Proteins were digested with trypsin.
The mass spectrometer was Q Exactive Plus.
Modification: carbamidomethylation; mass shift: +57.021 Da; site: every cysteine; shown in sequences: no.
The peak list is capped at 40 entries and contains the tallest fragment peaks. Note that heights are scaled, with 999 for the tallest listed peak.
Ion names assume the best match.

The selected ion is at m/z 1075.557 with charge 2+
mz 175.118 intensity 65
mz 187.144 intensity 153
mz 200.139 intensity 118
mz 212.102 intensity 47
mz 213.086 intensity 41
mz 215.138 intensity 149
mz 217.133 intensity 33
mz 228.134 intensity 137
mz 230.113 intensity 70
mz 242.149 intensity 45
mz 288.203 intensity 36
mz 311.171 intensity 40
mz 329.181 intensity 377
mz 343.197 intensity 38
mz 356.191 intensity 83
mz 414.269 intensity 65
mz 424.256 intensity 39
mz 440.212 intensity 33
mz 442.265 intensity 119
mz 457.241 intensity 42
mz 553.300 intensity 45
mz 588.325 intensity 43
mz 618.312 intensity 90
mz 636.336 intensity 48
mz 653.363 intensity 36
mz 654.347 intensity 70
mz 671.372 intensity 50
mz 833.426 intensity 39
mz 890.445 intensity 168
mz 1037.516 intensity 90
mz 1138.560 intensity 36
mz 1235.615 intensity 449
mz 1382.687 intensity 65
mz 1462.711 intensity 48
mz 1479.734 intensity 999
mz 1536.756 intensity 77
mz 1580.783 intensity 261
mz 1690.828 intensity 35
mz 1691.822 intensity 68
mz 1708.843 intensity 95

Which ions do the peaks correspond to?
175.118,y1+
187.144,a2+
200.139,internal LN-CO
212.102,internal QT-H2O
215.138,b2+
228.134,internal LN
230.113,internal QT
242.149,internal LQ
288.203,y2+
311.171,b3-H2O+
329.181,b3+
343.197,internal LQT
356.191,internal NLQ
414.269,a4+
424.256,b4-H2O+
442.265,b4+
457.241,internal NLQT
553.300,b5-NH3+
588.325,y5+
618.312,y12++
653.363,b6-H2O+
654.347,b6-NH3+
671.372,b6+
833.426,y8+
890.445,y9+
1037.516,y10+
1138.560,y11+
1235.615,y12+
1382.687,y13+
1462.711,y14-NH3+
1479.734,y14+
1580.783,y15+
1690.828,y16-H2O+
1691.822,y16-NH3+
1708.843,y16+

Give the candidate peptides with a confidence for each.
TLNLQTPFPTFGGSTGGWLR [high, 99%]

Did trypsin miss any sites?
No missed cleavages.